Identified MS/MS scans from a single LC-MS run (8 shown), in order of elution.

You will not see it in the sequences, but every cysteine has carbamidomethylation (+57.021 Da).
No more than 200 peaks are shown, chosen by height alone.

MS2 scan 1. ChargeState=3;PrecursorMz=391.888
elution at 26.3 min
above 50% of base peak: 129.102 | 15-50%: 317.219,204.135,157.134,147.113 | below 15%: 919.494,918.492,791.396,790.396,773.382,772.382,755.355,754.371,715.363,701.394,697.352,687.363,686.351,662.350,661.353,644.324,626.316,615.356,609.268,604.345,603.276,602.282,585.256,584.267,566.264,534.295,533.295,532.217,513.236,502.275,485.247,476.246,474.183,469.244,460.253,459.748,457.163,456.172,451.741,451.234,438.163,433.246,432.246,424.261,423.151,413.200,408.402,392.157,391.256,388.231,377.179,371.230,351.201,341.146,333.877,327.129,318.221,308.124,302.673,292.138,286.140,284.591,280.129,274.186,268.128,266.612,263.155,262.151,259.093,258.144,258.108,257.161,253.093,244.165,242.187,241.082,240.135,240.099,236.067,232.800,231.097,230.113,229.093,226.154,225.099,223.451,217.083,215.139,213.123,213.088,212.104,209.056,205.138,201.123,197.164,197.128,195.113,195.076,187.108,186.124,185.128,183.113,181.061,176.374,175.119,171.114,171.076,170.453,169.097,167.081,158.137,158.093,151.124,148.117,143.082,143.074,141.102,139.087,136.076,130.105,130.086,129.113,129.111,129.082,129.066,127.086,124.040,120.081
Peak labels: 129.102 y1-H2O | 130.086 y1-NH3 | 143.082 b2 | 147.113 y1 | 148.117 y1 M+1 | 186.124 y2-H2O | 187.108 y2-NH3 | 204.135 y2 | 205.138 y2 M+1 | 258.144 y5-H2O^2 | 286.140 int. DLG | 317.219 y3 | 318.221 y3 M+1 | 371.230 int. IKE | 432.246 y4 | 433.246 y4 M+1 | 451.234 y8-NH3^2 | 459.748 y8^2 | 460.253 y8^2 M+1 | 474.183 int. EQTD | 533.295 y5 | 534.295 y5 M+1 | 644.324 y6-NH3 | 661.353 y6 | 662.350 y6 M+1 | 772.382 y7-H2O | 773.382 y7-H2O M+1 | 790.396 y7 | 791.396 y7 M+1 | 918.492 y8 | 919.494 y8 M+1
ID: AAIKEQTDLGK 0.99
Modifications: none; Monoisotopic mass: 1172.6401 Da; Taxon: Treponema denticola; Precursor neutral mass: 1172.642 Da; Order taken from the database: none

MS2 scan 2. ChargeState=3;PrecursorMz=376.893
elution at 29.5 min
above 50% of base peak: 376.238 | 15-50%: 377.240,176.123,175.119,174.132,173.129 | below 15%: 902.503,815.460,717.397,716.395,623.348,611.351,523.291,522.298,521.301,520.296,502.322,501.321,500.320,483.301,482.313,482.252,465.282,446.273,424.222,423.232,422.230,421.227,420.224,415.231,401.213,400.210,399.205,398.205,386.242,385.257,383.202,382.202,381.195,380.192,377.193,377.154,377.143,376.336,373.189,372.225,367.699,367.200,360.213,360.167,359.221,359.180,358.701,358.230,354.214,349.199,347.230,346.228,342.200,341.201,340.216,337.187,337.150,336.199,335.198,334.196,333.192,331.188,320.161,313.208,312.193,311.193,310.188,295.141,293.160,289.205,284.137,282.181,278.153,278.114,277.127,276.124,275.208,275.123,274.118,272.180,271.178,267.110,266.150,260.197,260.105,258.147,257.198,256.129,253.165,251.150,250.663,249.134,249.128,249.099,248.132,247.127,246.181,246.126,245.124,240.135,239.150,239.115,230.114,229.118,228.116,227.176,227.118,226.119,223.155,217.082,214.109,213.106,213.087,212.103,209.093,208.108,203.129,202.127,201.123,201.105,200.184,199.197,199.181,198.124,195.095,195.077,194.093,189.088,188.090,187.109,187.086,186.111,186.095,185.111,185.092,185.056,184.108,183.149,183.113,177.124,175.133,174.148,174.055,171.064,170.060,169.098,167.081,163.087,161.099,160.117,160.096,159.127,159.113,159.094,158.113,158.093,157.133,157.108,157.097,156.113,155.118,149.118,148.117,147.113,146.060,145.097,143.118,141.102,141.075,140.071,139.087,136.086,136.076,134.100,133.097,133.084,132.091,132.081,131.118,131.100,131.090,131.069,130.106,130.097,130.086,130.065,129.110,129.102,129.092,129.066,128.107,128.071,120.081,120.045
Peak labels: 129.102 y1-H2O | 130.086 y1-NH3 | 147.113 y1 | 148.117 y1 M+1 | 199.181 a2 | 200.184 a2 M+1 | 227.176 b2 | 250.663 y4^2 | 257.198 y2-H2O | 275.208 y2 | 358.701 y6^2 | 385.257 y3-H2O | 386.242 y3-NH3 | 500.320 y4 | 501.321 y4 M+1 | 502.322 y4 M+2 | 716.395 y6 | 717.397 y6 M+1 | 815.460 y7 | 902.503 y8
ID: ILSVSEPQKK 0.90
Modifications: none; Monoisotopic mass: 1127.6550 Da; Taxon: Treponema denticola; Precursor neutral mass: 1127.657 Da; Order taken from the database: S5-E6, P7-Q8

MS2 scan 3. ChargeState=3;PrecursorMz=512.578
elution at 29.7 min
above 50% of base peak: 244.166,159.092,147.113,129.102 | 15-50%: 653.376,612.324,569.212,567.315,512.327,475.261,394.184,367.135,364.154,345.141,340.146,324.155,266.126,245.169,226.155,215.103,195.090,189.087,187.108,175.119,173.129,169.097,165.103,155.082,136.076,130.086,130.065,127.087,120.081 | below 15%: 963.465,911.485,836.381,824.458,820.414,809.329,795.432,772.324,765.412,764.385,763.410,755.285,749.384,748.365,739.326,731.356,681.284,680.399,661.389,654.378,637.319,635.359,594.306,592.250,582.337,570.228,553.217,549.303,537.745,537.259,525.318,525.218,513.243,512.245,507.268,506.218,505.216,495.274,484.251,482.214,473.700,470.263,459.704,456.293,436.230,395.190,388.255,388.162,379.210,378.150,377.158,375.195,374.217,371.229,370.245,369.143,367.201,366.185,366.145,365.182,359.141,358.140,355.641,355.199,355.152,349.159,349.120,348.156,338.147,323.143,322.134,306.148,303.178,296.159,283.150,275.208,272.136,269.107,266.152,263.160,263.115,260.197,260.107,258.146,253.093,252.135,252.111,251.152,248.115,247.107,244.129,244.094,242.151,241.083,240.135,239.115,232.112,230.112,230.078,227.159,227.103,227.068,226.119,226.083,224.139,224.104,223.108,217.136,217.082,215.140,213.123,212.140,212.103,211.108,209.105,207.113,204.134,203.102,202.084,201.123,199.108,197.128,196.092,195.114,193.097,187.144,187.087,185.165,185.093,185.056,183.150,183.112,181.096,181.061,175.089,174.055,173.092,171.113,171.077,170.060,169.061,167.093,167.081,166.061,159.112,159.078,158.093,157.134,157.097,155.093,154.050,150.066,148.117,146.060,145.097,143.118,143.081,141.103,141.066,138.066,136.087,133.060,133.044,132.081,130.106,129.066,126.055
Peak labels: 129.102 y1-H2O | 130.086 y1-NH3 | 130.106 y1-H2O M+1 | 147.113 y1 | 148.117 y1 M+1 | 159.092 imm. W | 175.089 a2 | 260.197 y2 | 263.160 y4^2 | 322.134 b3-H2O | 340.146 b3 | 369.143 b7-H2O^2 | 370.245 y3-H2O | 371.229 y3-NH3 | 378.150 b7^2 | 388.255 y3 | 525.318 y4 | 569.212 b6 | 582.337 y5 | 653.376 y6 | 654.378 y6 M+1
ID: AMHGGDWQAGHQLK 0.99
Modifications: none; Monoisotopic mass: 1534.7099 Da; Taxon: Treponema denticola; Precursor neutral mass: 1534.712 Da; Order taken from the database: A1-H3, G4-D6

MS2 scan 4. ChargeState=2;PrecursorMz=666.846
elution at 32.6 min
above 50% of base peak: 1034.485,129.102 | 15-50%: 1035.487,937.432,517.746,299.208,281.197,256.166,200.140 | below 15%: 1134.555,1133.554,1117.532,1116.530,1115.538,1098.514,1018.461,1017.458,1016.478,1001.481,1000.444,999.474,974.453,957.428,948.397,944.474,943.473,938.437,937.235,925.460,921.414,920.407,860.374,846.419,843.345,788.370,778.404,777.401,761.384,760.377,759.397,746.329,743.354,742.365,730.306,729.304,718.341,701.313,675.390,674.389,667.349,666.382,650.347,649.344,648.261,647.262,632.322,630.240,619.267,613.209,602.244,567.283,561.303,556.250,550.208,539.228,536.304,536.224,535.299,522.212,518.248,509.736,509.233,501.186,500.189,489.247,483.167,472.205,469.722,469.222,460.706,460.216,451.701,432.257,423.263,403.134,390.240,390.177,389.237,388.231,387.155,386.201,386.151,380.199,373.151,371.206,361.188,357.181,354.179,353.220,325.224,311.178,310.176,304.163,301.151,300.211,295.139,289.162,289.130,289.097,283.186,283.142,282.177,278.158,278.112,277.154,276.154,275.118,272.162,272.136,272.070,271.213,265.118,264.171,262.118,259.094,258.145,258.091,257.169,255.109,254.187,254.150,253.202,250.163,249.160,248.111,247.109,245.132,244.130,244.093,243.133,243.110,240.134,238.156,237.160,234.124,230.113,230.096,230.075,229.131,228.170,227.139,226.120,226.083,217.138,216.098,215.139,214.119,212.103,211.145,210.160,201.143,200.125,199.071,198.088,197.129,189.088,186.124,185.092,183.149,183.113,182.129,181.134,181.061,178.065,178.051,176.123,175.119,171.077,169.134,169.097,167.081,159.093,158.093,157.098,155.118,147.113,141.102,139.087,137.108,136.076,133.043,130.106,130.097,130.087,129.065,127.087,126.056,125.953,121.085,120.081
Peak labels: 120.081 imm. F | 121.085 imm. F M+1 | 133.043 imm. C(cam) | 158.093 y1-NH3 | 169.134 int. VP-CO | 175.119 y1 | 176.123 y1 M+1 | 182.129 b2-H2O | 183.113 b2-NH3 | 186.124 int. VN-CO | 197.129 int. VP | 200.140 b2 | 201.143 b2 M+1 | 214.119 int. VN | 228.170 int. KV | 230.096 int. PC-CO | 234.124 int. NF-CO | 243.110 int. QN | 258.091 int. PC | 259.094 int. PC M+1 | 262.118 int. NF | 271.213 a3 | 272.136 y2-NH3 | 281.197 b3-H2O | 289.097 int. CQ | 289.162 y2 | 299.208 b3 | 300.211 b3 M+1 | 325.224 int. KVP | 361.188 int. NFV | 371.206 y3-NH3 | 386.151 int. PCQ | 387.155 int. PCQ M+1 | 388.231 y3 | 389.237 y3 M+1 | 390.177 int. QNF | 460.706 y7-NH3^2 | 469.222 y7^2 | 469.722 y7^2 M+1 | 489.247 int. QNFV | 500.189 int. PCQN | 509.233 y8-NH3^2 | 509.736 y8-NH3^2 M+1 | 517.746 y8^2 | 518.248 y8^2 M+1 | 535.299 y4 | 536.304 y4 M+1 | 550.208 int. CQNF | 567.283 y9^2 | 632.322 y5-NH3 | 647.262 int. PCQNF | 648.261 int. PCQNF M+1 | 649.344 y5 | 650.347 y5 M+1 | 746.329 int. PCQNFV | 760.377 y6-NH3 | 761.384 y6-NH3 M+1 | 777.401 y6 | 778.404 y6 M+1 | 920.407 y7-NH3 | 921.414 y7-NH3 M+1 | 937.432 y7 | 938.437 y7 M+1 | 1017.458 y8-NH3 | 1018.461 y8-NH3 M+1 | 1034.485 y8 | 1035.487 y8 M+1 | 1116.530 y9-NH3 | 1117.532 y9-NH3 M+1 | 1133.554 y9 | 1134.555 y9 M+1
ID: AKVPCQNFVNR 0.99
Modifications: only the fixed ones; Monoisotopic mass: 1331.6768 Da; Taxon: Treponema denticola; Precursor neutral mass: 1331.677 Da; Order taken from the database: A1-K2

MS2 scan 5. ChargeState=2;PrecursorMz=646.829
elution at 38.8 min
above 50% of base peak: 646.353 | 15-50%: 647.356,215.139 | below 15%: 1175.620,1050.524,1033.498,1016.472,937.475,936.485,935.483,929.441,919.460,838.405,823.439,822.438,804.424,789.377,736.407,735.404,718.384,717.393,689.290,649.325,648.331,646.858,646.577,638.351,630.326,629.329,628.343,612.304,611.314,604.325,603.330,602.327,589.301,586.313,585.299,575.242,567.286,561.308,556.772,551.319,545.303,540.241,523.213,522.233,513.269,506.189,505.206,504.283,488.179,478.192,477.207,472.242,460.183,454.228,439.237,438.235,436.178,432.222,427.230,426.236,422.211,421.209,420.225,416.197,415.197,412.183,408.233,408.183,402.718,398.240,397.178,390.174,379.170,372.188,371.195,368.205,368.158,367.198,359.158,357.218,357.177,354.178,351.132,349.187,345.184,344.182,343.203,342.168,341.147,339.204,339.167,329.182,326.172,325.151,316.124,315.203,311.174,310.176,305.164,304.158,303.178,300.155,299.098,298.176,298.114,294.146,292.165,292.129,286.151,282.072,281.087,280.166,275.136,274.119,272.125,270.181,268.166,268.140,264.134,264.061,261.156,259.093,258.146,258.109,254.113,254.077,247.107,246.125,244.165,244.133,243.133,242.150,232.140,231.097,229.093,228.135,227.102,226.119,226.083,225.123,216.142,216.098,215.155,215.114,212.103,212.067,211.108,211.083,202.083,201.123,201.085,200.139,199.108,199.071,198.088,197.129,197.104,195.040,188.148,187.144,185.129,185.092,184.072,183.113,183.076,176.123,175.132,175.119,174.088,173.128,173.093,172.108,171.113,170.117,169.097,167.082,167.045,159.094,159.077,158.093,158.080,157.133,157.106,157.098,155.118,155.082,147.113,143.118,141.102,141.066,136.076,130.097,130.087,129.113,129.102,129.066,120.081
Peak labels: 129.102 y1-H2O | 130.087 y1-NH3 | 136.076 imm. Y | 147.113 y1 | 215.139 a2 | 216.142 a2 M+1 | 225.123 b2-H2O | 243.133 b2 | 254.113 int. SPS-H2O | 272.125 int. SPS | 280.166 int. PSI-H2O | 292.165 y2-H2O | 298.114 int. NNS-H2O | 298.176 int. PSI | 310.176 y2 | 316.124 int. NNS | 329.182 a3 | 339.167 b3-H2O | 357.177 b3 | 368.205 y6^2 | 402.718 y7-H2O^2 | 420.225 y3-H2O | 421.209 y3-NH3 | 422.211 y3-NH3 M+1 | 426.236 int. PSIQ | 438.235 y3 | 439.237 y3 M+1 | 540.241 b5-H2O | 551.319 y4 | 589.301 int. PSIQY | 638.351 y5 | 717.393 y6-H2O | 718.384 y6-NH3 | 735.404 y6 | 736.407 y6 M+1 | 804.424 y7-H2O | 822.438 y7 | 823.439 y7 M+1 | 919.460 y8-NH3 | 936.485 y8 | 1033.498 y9-NH3 | 1050.524 y9
ID: ELNNSPSIQYK 0.99
Modifications: none; Monoisotopic mass: 1291.6408 Da; Taxon: Treponema denticola; Precursor neutral mass: 1291.643 Da; Order taken from the database: E1-L2

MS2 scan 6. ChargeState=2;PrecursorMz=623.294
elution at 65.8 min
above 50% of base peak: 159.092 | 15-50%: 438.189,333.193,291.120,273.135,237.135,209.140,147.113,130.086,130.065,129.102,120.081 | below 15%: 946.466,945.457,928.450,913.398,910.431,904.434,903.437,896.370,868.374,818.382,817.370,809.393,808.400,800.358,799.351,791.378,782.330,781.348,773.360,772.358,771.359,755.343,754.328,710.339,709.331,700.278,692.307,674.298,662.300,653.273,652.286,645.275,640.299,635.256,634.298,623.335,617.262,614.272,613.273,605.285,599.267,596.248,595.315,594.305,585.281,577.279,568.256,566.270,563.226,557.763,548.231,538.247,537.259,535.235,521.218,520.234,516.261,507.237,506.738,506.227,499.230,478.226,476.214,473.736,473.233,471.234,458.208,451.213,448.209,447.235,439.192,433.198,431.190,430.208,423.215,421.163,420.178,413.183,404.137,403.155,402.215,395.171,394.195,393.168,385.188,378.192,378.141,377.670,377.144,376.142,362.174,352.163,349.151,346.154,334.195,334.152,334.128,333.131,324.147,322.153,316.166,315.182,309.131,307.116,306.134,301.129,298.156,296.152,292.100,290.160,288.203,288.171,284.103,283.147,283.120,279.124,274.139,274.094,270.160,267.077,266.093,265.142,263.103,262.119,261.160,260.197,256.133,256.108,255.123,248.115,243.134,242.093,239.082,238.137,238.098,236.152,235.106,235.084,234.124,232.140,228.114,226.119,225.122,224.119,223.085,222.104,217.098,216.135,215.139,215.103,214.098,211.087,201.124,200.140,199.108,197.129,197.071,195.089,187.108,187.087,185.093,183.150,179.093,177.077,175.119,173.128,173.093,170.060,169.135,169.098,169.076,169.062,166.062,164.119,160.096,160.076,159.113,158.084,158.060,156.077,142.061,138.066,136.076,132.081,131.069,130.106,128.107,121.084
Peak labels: 120.081 imm. F | 121.084 imm. F M+1 | 129.102 y1-H2O | 130.086 y1-NH3 | 130.106 y1-H2O M+1 | 147.113 y1 | 159.092 imm. W | 160.096 imm. W M+1 | 187.108 int. VD-CO | 209.140 int. HV-CO | 215.103 int. VD | 234.124 int. FN-CO | 235.106 int. DF-CO | 237.135 int. HV | 238.137 int. HV M+1 | 262.119 int. FN | 263.103 int. DF | 273.135 a2 | 274.139 a2 M+1 | 283.120 b2-H2O | 284.103 b2-NH3 | 296.152 int. WH-CO | 301.129 b2 | 315.182 y2-H2O | 316.166 y2-NH3 | 324.147 int. WH | 333.193 y2 | 334.195 y2 M+1 | 352.163 int. HVD | 362.174 int. VDF | 377.144 int. DFN | 420.178 b3-H2O | 421.163 b3-NH3 | 423.215 int. WHV | 430.208 y3-NH3 | 438.189 b3 | 439.192 b3 M+1 | 447.235 y3 | 473.233 y7^2 | 473.736 y7^2 M+1 | 476.214 int. VDFN | 499.230 int. HVDF | 520.234 b4-NH3 | 537.259 b4 | 557.763 y8-NH3^2 | 563.226 int. DFNW | 566.270 y8^2 | 577.279 y4-NH3 | 594.305 y4 | 635.256 b5-NH3 | 652.286 b5 | 692.307 y5-NH3 | 709.331 y5 | 710.339 y5 M+1 | 771.359 a6 | 772.358 a6 M+1 | 773.360 a6 M+2 | 781.348 b6-H2O | 782.330 b6-NH3 | 791.378 y6-NH3 | 799.351 b6 | 800.358 b6 M+1 | 808.400 y6 | 896.370 b7-NH3 | 913.398 b7 | 945.457 y7 | 946.466 y7 M+1
ID: NWHVDFNWK 0.99
Modifications: none; Monoisotopic mass: 1244.5727 Da; Taxon: Treponema denticola; Precursor neutral mass: 1244.573 Da; Order taken from the database: none

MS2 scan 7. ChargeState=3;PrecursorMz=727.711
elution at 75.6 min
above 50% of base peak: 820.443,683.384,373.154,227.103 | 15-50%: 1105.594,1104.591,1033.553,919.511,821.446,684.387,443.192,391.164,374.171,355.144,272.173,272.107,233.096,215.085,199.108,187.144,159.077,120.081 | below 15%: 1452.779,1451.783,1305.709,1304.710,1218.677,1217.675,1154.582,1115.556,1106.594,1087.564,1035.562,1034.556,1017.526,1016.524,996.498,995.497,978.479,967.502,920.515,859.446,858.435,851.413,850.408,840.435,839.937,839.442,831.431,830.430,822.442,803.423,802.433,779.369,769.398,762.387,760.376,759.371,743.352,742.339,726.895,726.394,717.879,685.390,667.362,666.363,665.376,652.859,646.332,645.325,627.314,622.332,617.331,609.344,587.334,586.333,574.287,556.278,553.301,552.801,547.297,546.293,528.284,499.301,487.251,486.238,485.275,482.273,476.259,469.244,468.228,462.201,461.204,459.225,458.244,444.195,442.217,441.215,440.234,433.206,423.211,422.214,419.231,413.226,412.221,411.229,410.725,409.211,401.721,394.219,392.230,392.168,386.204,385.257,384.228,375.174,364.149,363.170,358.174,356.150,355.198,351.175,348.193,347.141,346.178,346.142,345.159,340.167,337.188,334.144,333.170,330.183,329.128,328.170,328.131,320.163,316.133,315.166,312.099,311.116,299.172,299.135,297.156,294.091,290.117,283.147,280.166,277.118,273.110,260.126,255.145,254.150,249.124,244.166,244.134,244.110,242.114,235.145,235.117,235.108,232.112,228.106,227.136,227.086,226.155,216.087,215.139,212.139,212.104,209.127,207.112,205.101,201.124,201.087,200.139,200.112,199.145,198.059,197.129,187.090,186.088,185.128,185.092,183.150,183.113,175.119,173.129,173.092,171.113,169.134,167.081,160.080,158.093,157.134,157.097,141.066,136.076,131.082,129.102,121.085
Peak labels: 120.081 imm. F | 121.085 imm. F M+1 | 131.082 a2 | 141.066 b2-H2O | 157.097 int. PS-CO | 157.134 int. LA-CO | 158.093 y1-NH3 | 159.077 b2 | 160.080 b2 M+1 | 167.081 int. PS-H2O | 173.129 int. SL-CO | 175.119 y1 | 183.113 int. SL-H2O | 185.092 int. PS | 185.128 int. LA | 186.088 int. AN | 187.144 int. TI-CO | 197.129 int. TI-H2O | 199.108 int. PE-CO | 200.112 int. PE-CO M+1 | 201.124 int. SL | 205.101 int. TM-CO | 207.112 int. FS-CO | 215.085 int. TM-H2O | 215.139 int. TI | 216.087 int. TM-H2O M+1 | 227.103 int. PE | 228.106 int. PE M+1 | 233.096 int. TM | 235.108 int. FS | 235.117 int. HP | 249.124 int. EF-CO | 255.145 y2-NH3 | 272.107 b3-H2O | 272.173 y2 | 273.110 b3-H2O M+1 | 277.118 int. EF | 290.117 b3 | 297.156 int. SNL-H2O | 299.135 int. PSN | 299.172 int. LAN | 315.166 int. SNL | 316.133 int. TMT-H2O | 328.170 int. MTI-H2O | 330.183 int. FSL-H2O | 334.144 int. TMT | 346.142 int. EFS-H2O | 346.178 int. MTI | 348.193 int. FSL | 363.170 a4 | 364.149 int. EFS | 373.154 b4-H2O | 374.171 int. PEF | 375.174 int. PEF M+1 | 385.257 y3 | 386.204 int. SLAN | 391.164 b4 | 392.168 b4 M+1 | 401.721 y7-H2O^2 | 410.725 y7^2 | 411.229 y7^2 M+1 | 412.221 int. PSNL | 413.226 int. PSNL M+1 | 419.231 int. FSLA | 422.214 int. ANVH | 461.204 int. PEFS | 482.273 y4-NH3 | 486.238 b5-H2O | 499.301 y4 | 552.801 y10^2 | 553.301 y10^2 M+1 | 574.287 int. PEFSL | 586.333 y5 | 587.334 y5 M+1 | 609.344 y11^2 | 645.325 int. PEFSLA | 646.332 int. PEFSLA M+1 | 652.859 y12^2 | 665.376 y6-H2O | 666.363 y6-NH3 | 667.362 y6-NH3 M+1 | 683.384 y6 | 684.387 y6 M+1 | 685.390 y6 M+2 | 717.879 y13-NH3^2 | 802.433 y7-H2O | 803.423 y7-NH3 | 820.443 y7 | 821.446 y7 M+1 | 822.442 y7 M+2 | 830.430 y15-H2O^2 | 839.442 y15^2 | 839.937 y15^2 M+1 | 840.435 y15^2 M+2 | 919.511 y8 | 920.515 y8 M+1 | 995.497 b19-NH3^2 | 1016.524 y9-NH3 | 1017.526 y9-NH3 M+1 | 1033.553 y9 | 1034.556 y9 M+1 | 1035.562 y9 M+2 | 1087.564 y10-NH3 | 1104.591 y10 | 1105.594 y10 M+1 | 1106.594 y10 M+2 | 1217.675 y11 | 1218.677 y11 M+1 | 1304.710 y12 | 1305.709 y12 M+1 | 1451.783 y13 | 1452.779 y13 M+1
ID: GTMTIPEFSLANVHPSNLPR 0.99
Modifications: none; Monoisotopic mass: 2180.1048 Da; Taxon: Treponema denticola; Precursor neutral mass: 2180.111 Da; Order taken from the database: G1-T2, P6-E7

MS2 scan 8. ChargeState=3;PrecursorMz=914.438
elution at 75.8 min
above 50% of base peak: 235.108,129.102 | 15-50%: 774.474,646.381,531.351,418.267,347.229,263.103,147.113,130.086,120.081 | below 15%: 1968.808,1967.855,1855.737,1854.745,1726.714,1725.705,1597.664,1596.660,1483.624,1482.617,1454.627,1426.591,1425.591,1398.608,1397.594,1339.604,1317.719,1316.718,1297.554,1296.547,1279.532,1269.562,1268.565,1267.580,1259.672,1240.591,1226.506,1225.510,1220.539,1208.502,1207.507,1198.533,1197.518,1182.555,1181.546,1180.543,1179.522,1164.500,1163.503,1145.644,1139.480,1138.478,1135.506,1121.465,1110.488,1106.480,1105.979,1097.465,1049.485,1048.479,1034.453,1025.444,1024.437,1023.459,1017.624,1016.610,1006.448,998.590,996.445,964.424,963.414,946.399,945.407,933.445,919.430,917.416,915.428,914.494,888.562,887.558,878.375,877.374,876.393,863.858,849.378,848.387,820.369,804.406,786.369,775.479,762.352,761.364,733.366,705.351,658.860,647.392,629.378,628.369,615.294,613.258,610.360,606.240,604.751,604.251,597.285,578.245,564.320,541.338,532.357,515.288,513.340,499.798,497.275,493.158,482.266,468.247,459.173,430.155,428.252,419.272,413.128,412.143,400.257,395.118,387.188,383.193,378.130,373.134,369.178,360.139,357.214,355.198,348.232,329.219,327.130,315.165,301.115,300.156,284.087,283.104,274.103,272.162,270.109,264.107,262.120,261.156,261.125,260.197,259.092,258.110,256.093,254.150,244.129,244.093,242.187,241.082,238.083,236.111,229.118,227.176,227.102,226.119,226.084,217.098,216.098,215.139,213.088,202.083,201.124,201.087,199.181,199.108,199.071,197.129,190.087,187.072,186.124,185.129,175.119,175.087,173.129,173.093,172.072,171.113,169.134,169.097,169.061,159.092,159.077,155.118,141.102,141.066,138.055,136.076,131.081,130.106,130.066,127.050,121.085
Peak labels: 120.081 imm. F | 121.085 imm. F M+1 | 129.102 y1-H2O | 130.086 y1-NH3 | 130.106 y1-H2O M+1 | 131.081 int. SA-CO | 141.066 int. SA-H2O | 147.113 y1 | 159.077 int. SA | 169.061 int. EG-H2O | 172.072 int. GN | 173.093 int. AE-CO | 185.129 int. IA | 187.072 int. EG | 201.087 int. AE | 201.124 y4-NH3^2 | 202.083 int. NS | 216.098 int. NE-CO | 226.084 int. NE-H2O | 229.118 int. DL | 235.108 a2 | 236.111 a2 M+1 | 241.082 int. EE-H2O | 242.187 y2-H2O | 244.093 int. NE | 244.129 int. KD | 254.150 int. IAS-H2O | 258.110 int. AEG | 259.092 int. EE | 260.197 y2 | 262.120 int. FN | 263.103 b2 | 264.107 b2 M+1 | 272.162 int. IAS | 283.104 int. EGN-H2O | 300.156 int. DIA | 301.115 int. EGN | 329.219 y3-H2O | 347.229 y3 | 348.232 y3 M+1 | 357.214 int. LKD | 373.134 int. NEE | 378.130 b3 | 387.188 int. DIAS | 400.257 y4-H2O | 418.267 y4 | 419.272 y4 M+1 | 428.252 int. KDIA | 430.155 int. EGNE | 459.173 int. DDLD | 493.158 b4 | 499.798 y9-H2O^2 | 513.340 y5-H2O | 531.351 y5 | 532.357 y5 M+1 | 564.320 y10-H2O^2 | 578.245 a5 | 604.251 b10-H2O^2 | 604.751 b10-H2O^2 M+1 | 606.240 b5 | 613.258 b10^2 | 628.369 y6-H2O | 629.378 y6-H2O M+1 | 646.381 y6 | 658.860 y12^2 | 774.474 y7 | 775.479 y7 M+1 | 849.378 a7 | 877.374 b7 | 878.375 b7 M+1 | 887.558 y8 | 888.562 y8 M+1 | 996.445 a8 | 998.590 y9-H2O | 1016.610 y9 | 1024.437 b8 | 1025.444 b8 M+1 | 1097.465 b19-NH3^2 | 1105.979 b19^2 | 1106.480 b19^2 M+1 | 1110.488 a9 | 1121.465 b9-NH3 | 1138.478 b9 | 1139.480 b9 M+1 | 1145.644 y10 | 1197.518 a10 | 1207.507 b10-H2O | 1208.502 b10-H2O M+1 | 1225.510 b10 | 1226.506 b10 M+1 | 1268.565 a11 | 1269.562 a11 M+1 | 1279.532 b11-NH3 | 1296.547 b11 | 1297.554 b11 M+1 | 1316.718 y12 | 1317.719 y12 M+1 | 1397.594 a12 | 1398.608 a12 M+1 | 1425.591 b12 | 1426.591 b12 M+1 | 1454.627 a13 | 1482.617 b13 | 1483.624 b13 M+1 | 1596.660 b14 | 1597.664 b14 M+1 | 1725.705 b15 | 1726.714 b15 M+1 | 1854.745 b16 | 1855.737 b16 M+1
ID: DFDDLDRFNSAEGNEELKDIASLK 0.99
Modifications: none; Monoisotopic mass: 2740.2828 Da; Taxon: Treponema denticola; Precursor neutral mass: 2740.292 Da; Order taken from the database: D1-F2, D6-R7

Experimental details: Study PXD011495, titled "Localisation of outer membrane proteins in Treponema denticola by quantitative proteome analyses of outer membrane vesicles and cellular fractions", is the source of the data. organism=Treponema denticola ATCC 35405. Label-free proteomics of Treponema denticola outer membrane vesicles and cellular fractions to localise outer membrane proteins and lipoproteins. Whole cell samples are compared with other fractions across replicates. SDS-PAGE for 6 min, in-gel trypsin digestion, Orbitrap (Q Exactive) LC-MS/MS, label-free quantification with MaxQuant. Sample details: strain: ATCC 35405. The peptides come from proteins digested with trypsin. Data were collected with HCD fragmentation on Q Exactive.